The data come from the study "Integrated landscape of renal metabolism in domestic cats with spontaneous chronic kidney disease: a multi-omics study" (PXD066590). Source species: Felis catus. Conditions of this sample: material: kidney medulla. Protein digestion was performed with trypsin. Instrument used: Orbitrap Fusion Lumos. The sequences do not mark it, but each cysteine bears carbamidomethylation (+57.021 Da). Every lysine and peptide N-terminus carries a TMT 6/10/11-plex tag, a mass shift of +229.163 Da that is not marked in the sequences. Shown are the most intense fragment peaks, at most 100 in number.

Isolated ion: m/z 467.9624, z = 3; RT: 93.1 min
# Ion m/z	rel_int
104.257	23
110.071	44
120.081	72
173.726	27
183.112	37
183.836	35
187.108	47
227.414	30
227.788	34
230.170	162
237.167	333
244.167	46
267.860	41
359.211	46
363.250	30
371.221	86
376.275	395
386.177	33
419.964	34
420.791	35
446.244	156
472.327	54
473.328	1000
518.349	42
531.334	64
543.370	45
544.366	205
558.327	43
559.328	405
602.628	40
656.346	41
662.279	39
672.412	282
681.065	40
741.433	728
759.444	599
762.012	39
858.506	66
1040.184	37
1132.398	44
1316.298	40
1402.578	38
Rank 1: ESLLSVAPK
Certainty: confident, 99%
Other contenders: none
PTMs: only the fixed ones; Molecular formula: C58[13C]8H114N12[15N]2O18; Calculated monoisotopic mass: 1400.8645 Da; Share of listed intensity explained: 80%; Bonds covered: 8 of 8; From protein: 4-aminobutyrate aminotransferase, mitochondrial (ABAT, A0ABI7WPM3); Residues: 145-153; Precursor neutral mass: 1400.865 Da; Residues the ladder does not order: none
Ion assignments: y1 +K (376.28) | y2 +P (473.33) | y2++ (237.17) | y3 +A (544.37) | b1 +E (359.21) | b2 +S (446.24) | b3 +L (559.33) | b4 +L (672.41) | b5 +S (759.44) | b6 +V (858.51) | b5-H2O (741.43) | a3 (531.33) | internal-SV (187.11) | intact tag (230.17)